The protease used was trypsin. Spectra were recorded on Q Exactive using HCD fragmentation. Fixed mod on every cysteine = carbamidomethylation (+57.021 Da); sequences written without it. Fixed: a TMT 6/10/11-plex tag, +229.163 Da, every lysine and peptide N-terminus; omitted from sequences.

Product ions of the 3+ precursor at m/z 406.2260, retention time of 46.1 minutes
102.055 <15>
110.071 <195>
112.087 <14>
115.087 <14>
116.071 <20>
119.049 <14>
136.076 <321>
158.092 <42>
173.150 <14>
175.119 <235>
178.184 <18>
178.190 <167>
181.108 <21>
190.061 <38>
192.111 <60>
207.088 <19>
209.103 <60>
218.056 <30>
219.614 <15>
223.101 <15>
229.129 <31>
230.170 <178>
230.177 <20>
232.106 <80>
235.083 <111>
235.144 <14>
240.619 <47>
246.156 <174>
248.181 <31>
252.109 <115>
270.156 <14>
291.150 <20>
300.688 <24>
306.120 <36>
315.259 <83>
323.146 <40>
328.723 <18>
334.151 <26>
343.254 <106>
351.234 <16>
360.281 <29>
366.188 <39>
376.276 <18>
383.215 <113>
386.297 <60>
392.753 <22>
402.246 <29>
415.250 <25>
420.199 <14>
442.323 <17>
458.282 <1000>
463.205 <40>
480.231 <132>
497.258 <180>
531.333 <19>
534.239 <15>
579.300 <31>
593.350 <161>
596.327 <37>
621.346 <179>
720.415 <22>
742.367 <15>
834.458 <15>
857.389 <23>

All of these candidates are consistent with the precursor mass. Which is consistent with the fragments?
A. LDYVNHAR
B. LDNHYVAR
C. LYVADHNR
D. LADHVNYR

Choose A, LDYVNHAR. Matches (b and y ions) = 11 for A, 4 for B, 2 for C and 2 for D.

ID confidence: 99%
Peak labels: 175.119 [y1]; 246.156 [y2]; 383.215 [y3]; 192.111 [y3(2+)]; 497.258 [y4]; 596.327 [y5]; 343.254 [b1]; 458.282 [b2]; 621.346 [b3]; 720.415 [b4]; 834.458 [b5]; 158.092 [y1-NH3]; 229.129 [y2-NH3]; 366.188 [y3-NH3]; 480.231 [y4-NH3]; 240.619 [y4-NH3(2+)]; 579.300 [y5-NH3]; 742.367 [y6-NH3]; 857.389 [y7-NH3]; 315.259 [a1]; 593.350 [a3]; 181.108 [int HA-CO]; 209.103 [int HA]; 252.109 [int NH]; 323.146 [int NHA]; 110.071 [imm(H)]; 112.087 [imm(R-NH3)]; 136.076 [imm(Y)]; 230.170 [cleaved tag]